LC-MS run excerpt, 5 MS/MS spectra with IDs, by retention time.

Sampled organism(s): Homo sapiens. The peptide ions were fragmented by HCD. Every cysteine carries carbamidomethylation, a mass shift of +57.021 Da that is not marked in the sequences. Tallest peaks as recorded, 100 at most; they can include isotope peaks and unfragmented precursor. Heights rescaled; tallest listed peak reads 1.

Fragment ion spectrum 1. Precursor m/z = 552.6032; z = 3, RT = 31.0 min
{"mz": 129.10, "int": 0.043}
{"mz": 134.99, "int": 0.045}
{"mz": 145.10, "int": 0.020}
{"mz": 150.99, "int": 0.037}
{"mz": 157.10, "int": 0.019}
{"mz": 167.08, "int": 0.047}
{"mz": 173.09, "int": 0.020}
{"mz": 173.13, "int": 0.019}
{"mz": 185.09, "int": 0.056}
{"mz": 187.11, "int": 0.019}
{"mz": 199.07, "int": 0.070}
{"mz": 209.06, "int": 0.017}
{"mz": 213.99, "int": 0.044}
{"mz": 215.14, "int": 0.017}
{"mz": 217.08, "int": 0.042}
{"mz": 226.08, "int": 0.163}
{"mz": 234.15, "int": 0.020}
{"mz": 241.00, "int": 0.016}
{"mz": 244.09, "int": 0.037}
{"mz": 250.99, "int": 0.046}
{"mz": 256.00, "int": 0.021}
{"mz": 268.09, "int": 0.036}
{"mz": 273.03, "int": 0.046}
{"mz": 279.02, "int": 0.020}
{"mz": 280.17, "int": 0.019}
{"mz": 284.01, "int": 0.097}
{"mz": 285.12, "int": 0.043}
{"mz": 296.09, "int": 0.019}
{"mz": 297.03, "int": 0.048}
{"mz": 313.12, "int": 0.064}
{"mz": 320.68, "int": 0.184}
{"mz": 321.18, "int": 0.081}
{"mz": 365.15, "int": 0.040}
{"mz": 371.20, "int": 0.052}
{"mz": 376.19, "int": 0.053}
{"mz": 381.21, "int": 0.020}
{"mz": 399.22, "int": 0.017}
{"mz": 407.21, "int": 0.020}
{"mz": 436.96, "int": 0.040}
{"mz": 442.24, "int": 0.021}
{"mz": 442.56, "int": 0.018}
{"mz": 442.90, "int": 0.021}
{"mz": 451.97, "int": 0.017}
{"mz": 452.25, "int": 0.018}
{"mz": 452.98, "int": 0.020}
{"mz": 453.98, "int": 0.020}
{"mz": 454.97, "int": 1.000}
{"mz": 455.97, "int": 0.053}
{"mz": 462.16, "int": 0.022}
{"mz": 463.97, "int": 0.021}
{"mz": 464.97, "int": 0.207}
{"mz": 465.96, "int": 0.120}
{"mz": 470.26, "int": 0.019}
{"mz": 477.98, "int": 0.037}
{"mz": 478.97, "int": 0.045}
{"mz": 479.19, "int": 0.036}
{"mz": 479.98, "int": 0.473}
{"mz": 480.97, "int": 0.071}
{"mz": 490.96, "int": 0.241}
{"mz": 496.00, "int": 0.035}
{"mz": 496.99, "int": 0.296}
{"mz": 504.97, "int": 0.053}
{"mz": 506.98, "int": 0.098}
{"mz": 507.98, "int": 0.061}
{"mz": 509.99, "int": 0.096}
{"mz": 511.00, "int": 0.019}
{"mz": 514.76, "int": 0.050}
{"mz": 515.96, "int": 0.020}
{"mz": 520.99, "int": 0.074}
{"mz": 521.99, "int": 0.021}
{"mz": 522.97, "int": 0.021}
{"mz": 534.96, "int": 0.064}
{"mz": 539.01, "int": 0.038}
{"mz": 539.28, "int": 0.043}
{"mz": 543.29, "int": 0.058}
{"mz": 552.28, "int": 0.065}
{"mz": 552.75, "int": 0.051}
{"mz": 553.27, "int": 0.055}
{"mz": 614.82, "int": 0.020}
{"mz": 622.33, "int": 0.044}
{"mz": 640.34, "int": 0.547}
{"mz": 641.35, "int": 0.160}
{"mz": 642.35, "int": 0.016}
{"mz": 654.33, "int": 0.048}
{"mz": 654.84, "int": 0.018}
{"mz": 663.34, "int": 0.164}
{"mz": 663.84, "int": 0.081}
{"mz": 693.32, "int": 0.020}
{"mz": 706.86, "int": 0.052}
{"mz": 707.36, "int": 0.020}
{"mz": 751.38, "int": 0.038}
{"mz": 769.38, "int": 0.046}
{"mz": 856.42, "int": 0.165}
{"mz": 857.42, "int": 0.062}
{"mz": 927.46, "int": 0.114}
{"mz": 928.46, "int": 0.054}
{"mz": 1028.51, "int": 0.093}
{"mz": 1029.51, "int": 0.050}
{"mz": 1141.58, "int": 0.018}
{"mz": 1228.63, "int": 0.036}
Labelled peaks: 234.15 -> y2 | 371.20 -> y3 | 442.24 -> y4 | 543.29 -> y5 | 640.34 -> y6 | 320.68 -> y6++ | 769.38 -> y7 | 856.42 -> y8 | 927.46 -> y9 | 1028.51 -> y10 | 514.76 -> y10++ | 1141.58 -> y11 | 1228.63 -> y12 | 614.82 -> y12++ | 663.34 -> y13++ | 442.56 -> y13+++ | 706.86 -> y14++ | 244.09 -> b2 | 129.10 -> y1-H2O | 622.33 -> y6-H2O | 751.38 -> y7-H2O | 376.19 -> y7-H2O++ | 654.33 -> y13-H2O++ | 226.08 -> b2-H2O | 313.12 -> b3-H2O | 399.22 -> internal PSLT | 407.21 -> internal PTAH | 470.26 -> internal PSLTA | 321.18 -> y6++ iso1 | 442.90 -> y13+++ iso1 | 641.35 -> y6 iso1 | 642.35 -> y6 iso2 | 663.84 -> y13++ iso1 | 707.36 -> y14++ iso1 | 857.42 -> y8 iso1 | 928.46 -> y9 iso1 | 1029.51 -> y10 iso1
Proposed sequence: ENSPSLTASEPTAHSK (prob. 99%)

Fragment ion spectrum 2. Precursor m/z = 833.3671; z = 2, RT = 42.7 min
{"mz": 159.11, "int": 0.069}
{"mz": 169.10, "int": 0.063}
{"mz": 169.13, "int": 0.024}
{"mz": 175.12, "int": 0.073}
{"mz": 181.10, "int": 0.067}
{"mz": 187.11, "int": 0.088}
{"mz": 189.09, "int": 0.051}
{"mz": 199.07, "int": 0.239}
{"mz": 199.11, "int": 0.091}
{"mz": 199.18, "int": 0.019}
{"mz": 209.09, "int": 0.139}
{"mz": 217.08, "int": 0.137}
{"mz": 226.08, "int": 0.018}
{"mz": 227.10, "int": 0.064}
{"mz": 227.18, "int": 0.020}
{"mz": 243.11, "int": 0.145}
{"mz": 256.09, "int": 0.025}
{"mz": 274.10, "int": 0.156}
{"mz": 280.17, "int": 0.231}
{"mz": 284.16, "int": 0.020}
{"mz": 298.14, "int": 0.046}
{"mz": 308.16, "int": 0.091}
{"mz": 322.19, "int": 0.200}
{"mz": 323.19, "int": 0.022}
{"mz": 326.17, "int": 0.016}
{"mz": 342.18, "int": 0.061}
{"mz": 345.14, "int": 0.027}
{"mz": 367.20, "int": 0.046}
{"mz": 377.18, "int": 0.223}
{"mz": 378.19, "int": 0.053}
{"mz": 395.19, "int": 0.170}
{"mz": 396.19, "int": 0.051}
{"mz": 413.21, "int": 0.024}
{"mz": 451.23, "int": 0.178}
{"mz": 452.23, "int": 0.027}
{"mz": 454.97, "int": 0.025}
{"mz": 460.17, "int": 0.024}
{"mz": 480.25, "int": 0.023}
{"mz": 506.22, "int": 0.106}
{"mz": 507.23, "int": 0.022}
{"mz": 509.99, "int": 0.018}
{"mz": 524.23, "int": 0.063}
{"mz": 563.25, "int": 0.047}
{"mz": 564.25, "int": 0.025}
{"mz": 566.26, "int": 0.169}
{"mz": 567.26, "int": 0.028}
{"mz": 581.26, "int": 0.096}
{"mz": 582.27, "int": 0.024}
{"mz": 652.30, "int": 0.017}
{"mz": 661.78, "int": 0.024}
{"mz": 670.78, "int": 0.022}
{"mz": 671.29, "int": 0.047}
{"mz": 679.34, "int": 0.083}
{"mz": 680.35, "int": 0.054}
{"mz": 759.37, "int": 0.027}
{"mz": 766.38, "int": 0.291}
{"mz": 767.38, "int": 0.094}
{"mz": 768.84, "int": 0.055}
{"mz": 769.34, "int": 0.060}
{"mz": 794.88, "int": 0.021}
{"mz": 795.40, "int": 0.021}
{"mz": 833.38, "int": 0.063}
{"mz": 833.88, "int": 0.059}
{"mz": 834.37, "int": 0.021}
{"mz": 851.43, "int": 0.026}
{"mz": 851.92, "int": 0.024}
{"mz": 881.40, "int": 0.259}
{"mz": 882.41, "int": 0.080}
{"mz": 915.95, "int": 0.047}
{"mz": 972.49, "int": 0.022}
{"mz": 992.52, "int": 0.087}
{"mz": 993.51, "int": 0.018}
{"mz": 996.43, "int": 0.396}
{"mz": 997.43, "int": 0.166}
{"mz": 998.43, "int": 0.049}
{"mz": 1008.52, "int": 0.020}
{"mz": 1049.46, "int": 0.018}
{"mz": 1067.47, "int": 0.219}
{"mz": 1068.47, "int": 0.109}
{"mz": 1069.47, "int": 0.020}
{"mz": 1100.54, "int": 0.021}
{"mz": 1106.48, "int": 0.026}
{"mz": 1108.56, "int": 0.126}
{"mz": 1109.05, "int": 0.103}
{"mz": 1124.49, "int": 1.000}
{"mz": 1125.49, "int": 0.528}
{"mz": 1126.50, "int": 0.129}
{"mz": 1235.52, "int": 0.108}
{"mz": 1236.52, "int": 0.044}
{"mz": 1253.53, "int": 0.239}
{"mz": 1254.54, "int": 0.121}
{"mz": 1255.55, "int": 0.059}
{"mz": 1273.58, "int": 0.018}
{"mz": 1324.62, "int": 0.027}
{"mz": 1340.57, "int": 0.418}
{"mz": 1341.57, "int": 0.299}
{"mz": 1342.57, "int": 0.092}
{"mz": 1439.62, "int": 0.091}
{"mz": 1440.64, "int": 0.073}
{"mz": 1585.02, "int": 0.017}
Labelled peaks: 175.12 -> y1 | 322.19 -> y2 | 451.23 -> y3 | 566.26 -> y4 | 679.34 -> y5 | 766.38 -> y6 | 881.40 -> y7 | 996.43 -> y8 | 1067.47 -> y9 | 1124.49 -> y10 | 1253.53 -> y11 | 1340.57 -> y12 | 670.78 -> y12++ | 1439.62 -> y13 | 768.84 -> y14++ | 227.10 -> b2 | 326.17 -> b3 | 413.21 -> b4 | 1049.46 -> y9-H2O | 1106.48 -> y10-H2O | 1235.52 -> y11-H2O | 661.78 -> y12-H2O++ | 209.09 -> b2-H2O | 308.16 -> b3-H2O | 395.19 -> b4-H2O | 524.23 -> b5-H2O | 581.26 -> b6-H2O | 652.30 -> b7-H2O | 199.11 -> a2 | 159.11 -> internal VS-CO | 169.10 -> internal VS-H2O | 187.11 -> internal VS | 189.09 -> internal SE-CO | 199.07 -> internal SE-H2O | 217.08 -> internal SE | 256.09 -> internal SEG-H2O | 274.10 -> internal SEG | 284.16 -> internal PVS | 345.14 -> internal SEGA | 323.19 -> y2 iso1 | 396.19 -> b4-H2O iso1 | 452.23 -> y3 iso1 | 567.26 -> y4 iso1 | 582.27 -> b6-H2O iso1 | 680.35 -> y5 iso1 | 767.38 -> y6 iso1 | 769.34 -> y14++ iso1 | 882.41 -> y7 iso1 | 997.43 -> y8 iso1 | 998.43 -> y8 iso2 | 1068.47 -> y9 iso1 | 1069.47 -> y9 iso2 | 1125.49 -> y10 iso1 | 1126.50 -> y10 iso2 | 1236.52 -> y11-H2O iso1 | 1254.54 -> y11 iso1 | 1255.55 -> y11 iso2 | 1341.57 -> y12 iso1 | 1342.57 -> y12 iso2 | 1440.64 -> y13 iso1
Proposed sequence: EPVSEGADDSLDEFR (prob. 99%)

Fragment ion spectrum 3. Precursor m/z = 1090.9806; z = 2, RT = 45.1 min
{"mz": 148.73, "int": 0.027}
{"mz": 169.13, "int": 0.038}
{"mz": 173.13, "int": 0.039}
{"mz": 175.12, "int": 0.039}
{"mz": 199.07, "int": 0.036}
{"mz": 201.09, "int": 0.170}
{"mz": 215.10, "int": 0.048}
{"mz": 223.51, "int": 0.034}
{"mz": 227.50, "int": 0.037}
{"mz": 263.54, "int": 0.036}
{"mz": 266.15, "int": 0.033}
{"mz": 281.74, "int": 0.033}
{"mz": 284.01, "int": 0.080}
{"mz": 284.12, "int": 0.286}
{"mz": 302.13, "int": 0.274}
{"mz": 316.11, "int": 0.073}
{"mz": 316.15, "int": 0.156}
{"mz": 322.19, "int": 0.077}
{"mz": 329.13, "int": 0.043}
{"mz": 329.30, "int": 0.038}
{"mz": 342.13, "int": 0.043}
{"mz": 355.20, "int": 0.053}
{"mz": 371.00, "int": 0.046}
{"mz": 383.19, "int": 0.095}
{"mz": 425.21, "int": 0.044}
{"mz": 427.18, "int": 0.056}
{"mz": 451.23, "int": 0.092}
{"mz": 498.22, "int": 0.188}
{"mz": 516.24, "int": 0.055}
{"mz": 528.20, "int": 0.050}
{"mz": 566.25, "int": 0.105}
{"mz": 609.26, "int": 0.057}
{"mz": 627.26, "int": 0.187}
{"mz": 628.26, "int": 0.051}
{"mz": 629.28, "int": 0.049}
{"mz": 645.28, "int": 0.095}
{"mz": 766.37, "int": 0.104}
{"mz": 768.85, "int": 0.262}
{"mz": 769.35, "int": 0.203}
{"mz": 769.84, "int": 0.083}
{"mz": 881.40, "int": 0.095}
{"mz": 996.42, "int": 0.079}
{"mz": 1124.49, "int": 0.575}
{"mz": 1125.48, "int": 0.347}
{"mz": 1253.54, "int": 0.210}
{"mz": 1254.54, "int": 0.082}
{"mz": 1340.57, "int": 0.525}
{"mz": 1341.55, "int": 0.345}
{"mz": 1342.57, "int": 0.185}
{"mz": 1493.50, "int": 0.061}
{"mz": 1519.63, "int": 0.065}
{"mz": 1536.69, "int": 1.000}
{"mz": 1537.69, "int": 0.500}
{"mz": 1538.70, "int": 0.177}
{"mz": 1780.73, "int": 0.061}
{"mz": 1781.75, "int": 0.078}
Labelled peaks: 175.12 -> y1 | 322.19 -> y2 | 451.23 -> y3 | 566.25 -> y4 | 766.37 -> y6 | 881.40 -> y7 | 996.42 -> y8 | 1124.49 -> y10 | 1253.54 -> y11 | 627.26 -> y11++ | 1340.57 -> y12 | 1536.69 -> y14 | 768.85 -> y14++ | 1780.73 -> y16 | 201.09 -> b2 | 302.13 -> b3 | 516.24 -> b5 | 645.28 -> b6 | 1519.63 -> y14-NH3 | 284.12 -> b3-H2O | 383.19 -> b4-H2O | 498.22 -> b5-H2O | 215.10 -> internal VD | 316.15 -> internal TVD | 342.13 -> internal DEP | 769.35 -> y14++ iso1 | 1125.48 -> y10 iso1 | 1254.54 -> y11 iso1 | 1537.69 -> y14 iso1 | 1538.70 -> y14 iso2
Proposed sequence: AETVDEPVSEGADDSLDEFR (prob. 99%)

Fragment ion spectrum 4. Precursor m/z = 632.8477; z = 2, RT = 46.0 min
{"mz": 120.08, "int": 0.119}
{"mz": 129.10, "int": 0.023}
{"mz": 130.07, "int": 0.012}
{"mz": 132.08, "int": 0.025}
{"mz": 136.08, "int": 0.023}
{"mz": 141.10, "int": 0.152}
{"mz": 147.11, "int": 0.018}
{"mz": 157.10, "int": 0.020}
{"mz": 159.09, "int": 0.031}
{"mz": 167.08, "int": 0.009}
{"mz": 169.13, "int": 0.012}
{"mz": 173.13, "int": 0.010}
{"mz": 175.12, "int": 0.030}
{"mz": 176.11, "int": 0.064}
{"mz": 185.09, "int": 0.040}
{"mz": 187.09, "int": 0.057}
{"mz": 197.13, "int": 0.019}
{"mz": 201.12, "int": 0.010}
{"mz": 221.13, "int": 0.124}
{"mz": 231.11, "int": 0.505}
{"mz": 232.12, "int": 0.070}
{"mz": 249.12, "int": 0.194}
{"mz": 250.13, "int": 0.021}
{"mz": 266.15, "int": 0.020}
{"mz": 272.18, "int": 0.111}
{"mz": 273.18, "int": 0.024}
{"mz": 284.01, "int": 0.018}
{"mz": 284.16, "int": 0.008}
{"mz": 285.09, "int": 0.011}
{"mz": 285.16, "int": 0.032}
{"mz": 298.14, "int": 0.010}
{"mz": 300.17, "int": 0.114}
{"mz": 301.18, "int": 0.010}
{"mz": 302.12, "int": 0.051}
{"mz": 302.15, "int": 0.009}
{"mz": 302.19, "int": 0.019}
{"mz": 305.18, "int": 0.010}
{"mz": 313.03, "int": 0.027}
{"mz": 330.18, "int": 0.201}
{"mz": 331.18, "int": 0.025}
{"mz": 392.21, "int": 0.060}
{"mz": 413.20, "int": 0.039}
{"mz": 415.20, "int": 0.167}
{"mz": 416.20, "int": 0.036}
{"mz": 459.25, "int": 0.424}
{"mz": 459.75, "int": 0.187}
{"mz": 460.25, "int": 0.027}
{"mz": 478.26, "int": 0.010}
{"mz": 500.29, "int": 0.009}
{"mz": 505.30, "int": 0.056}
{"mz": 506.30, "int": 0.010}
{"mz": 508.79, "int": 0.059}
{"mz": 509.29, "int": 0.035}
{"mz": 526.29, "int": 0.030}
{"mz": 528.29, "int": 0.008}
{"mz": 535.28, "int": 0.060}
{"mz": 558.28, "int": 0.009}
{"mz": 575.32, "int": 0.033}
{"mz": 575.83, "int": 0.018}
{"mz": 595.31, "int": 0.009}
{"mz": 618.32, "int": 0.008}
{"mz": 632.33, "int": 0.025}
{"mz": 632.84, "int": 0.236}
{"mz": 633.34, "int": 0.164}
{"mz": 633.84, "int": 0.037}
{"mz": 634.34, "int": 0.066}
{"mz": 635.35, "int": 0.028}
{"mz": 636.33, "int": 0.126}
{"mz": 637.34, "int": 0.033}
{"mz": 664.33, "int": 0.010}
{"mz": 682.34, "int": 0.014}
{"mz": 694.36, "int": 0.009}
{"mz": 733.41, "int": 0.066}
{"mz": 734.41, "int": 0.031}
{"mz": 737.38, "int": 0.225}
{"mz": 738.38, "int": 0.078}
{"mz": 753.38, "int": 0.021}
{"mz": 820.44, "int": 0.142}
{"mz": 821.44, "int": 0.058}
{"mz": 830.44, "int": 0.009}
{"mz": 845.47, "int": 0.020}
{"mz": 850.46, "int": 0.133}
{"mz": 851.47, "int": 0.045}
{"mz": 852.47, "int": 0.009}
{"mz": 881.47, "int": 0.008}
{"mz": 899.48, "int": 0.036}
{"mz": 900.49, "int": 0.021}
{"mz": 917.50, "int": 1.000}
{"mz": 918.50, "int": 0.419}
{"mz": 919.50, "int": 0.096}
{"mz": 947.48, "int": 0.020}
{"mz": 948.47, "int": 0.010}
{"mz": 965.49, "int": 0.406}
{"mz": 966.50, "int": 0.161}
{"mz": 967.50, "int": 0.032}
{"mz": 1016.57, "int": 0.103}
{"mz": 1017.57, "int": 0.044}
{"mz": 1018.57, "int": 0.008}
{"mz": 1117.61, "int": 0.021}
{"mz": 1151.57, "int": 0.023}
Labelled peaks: 147.11 -> y1 | 305.18 -> y3 | 392.21 -> y4 | 505.30 -> y5 | 733.41 -> y7 | 820.44 -> y8 | 917.50 -> y9 | 459.25 -> y9++ | 1016.57 -> y10 | 508.79 -> y10++ | 1117.61 -> y11 | 249.12 -> b2 | 129.10 -> y1-H2O | 201.12 -> y2-NH3 | 899.48 -> y9-H2O | 231.11 -> b2-H2O | 330.18 -> b3-H2O | 221.13 -> a2 | 157.10 -> internal PS-CO | 167.08 -> internal PS-H2O | 169.13 -> internal VP-CO | 185.09 -> internal PS | 197.13 -> internal VP | 266.15 -> internal VPS-H2O | 284.16 -> internal VPS | 413.20 -> internal PSVE | 526.29 -> internal PSVEL | 120.08 -> immonium F | 232.12 -> b2-H2O iso1 | 250.13 -> b2 iso1 | 331.18 -> b3-H2O iso1 | 459.75 -> y9++ iso1 | 460.25 -> y9++ iso2 | 506.30 -> y5 iso1 | 509.29 -> y10++ iso1 | 734.41 -> y7 iso1 | 821.44 -> y8 iso1 | 900.49 -> y9-H2O iso1 | 918.50 -> y9 iso1 | 919.50 -> y9 iso2 | 1017.57 -> y10 iso1 | 1018.57 -> y10 iso2
Proposed sequence: FTVPSVELSSAK (prob. 99%)

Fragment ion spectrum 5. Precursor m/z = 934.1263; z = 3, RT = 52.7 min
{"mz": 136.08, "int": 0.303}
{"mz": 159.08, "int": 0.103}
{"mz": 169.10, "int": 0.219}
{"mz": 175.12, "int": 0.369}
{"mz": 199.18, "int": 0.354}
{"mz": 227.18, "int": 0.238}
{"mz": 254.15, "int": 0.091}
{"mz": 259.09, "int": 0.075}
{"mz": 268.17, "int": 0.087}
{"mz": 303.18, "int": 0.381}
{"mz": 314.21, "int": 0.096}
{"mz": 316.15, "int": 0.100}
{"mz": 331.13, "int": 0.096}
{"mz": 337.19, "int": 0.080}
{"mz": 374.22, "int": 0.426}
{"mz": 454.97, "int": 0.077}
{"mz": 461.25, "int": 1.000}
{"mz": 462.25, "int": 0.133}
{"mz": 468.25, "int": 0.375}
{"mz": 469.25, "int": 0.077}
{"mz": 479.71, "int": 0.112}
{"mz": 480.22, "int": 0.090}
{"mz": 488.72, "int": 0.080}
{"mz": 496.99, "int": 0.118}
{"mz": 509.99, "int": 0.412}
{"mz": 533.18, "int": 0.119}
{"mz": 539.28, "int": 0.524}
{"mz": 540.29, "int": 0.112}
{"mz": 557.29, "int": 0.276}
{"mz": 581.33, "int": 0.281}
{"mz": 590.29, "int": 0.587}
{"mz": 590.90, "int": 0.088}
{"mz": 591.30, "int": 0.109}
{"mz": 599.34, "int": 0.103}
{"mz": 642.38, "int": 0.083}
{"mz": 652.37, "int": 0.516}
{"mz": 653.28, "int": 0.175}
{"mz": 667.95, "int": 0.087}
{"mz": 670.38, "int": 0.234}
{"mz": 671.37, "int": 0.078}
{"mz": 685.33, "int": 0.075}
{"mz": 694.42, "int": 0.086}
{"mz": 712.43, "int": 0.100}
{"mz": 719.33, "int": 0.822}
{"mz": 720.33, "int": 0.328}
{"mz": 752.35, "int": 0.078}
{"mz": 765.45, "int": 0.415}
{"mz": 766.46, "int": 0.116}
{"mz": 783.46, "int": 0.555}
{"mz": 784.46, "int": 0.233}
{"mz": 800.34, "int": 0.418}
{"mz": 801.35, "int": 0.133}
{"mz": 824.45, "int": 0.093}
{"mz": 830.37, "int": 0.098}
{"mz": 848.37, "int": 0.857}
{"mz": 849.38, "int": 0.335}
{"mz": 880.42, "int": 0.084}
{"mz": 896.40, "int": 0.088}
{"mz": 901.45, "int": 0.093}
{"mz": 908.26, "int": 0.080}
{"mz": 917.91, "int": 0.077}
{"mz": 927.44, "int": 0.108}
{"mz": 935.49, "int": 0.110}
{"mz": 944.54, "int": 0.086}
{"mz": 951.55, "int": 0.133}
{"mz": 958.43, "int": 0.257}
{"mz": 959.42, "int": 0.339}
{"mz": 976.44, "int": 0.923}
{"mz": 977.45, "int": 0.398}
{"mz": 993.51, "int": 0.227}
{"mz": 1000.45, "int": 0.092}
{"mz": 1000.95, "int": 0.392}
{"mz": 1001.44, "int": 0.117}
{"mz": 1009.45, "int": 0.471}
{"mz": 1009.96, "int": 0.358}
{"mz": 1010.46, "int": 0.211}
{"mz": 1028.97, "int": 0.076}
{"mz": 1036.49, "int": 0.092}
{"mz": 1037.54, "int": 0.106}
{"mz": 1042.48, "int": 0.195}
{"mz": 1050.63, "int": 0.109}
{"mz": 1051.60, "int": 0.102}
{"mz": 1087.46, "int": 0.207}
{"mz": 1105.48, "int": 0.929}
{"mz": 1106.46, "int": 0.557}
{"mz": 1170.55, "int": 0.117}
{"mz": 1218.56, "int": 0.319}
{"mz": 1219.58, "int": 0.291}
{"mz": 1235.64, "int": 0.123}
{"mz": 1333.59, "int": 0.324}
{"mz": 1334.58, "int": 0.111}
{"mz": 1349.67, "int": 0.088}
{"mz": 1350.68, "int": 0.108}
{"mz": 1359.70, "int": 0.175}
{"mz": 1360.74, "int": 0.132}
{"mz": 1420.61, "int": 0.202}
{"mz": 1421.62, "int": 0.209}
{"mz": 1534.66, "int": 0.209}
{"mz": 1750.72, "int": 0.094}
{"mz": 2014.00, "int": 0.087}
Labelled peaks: 175.12 -> y1 | 303.18 -> y2 | 374.22 -> y3 | 461.25 -> y4 | 590.29 -> y5 | 719.33 -> y6 | 848.37 -> y7 | 976.44 -> y8 | 488.72 -> y8++ | 1105.48 -> y9 | 1218.56 -> y10 | 1333.59 -> y11 | 1420.61 -> y12 | 1534.66 -> y13 | 1750.72 -> y15 | 1009.45 -> y18++ | 227.18 -> b2 | 314.21 -> b3 | 599.34 -> b6 | 712.43 -> b7 | 783.46 -> b8 | 951.55 -> b10 | 1050.63 -> b11 | 830.37 -> y7-H2O | 958.43 -> y8-H2O | 959.42 -> y8-NH3 | 479.71 -> y8-H2O++ | 1087.46 -> y9-H2O | 1000.45 -> y18-H2O++ | 1000.95 -> y18-NH3++ | 581.33 -> b6-H2O | 694.42 -> b7-H2O | 765.45 -> b8-H2O | 199.18 -> a2 | 159.08 -> internal SA | 169.10 -> internal AP | 259.09 -> internal EE | 268.17 -> internal PAV | 316.15 -> internal SLD | 331.13 -> internal SEN | 462.25 -> y4 iso1 | 480.22 -> y8-H2O++ iso1 | 591.30 -> y5 iso1 | 720.33 -> y6 iso1 | 766.46 -> b8-H2O iso1 | 784.46 -> b8 iso1 | 849.38 -> y7 iso1 | 977.45 -> y8 iso1 | 1009.96 -> y18++ iso1 | 1010.46 -> y18++ iso2 | 1334.58 -> y11 iso1 | 1421.62 -> y12 iso1
Proposed sequence: ILSLDGLAPAVSENSDLEQEEESAQR (prob. 99%)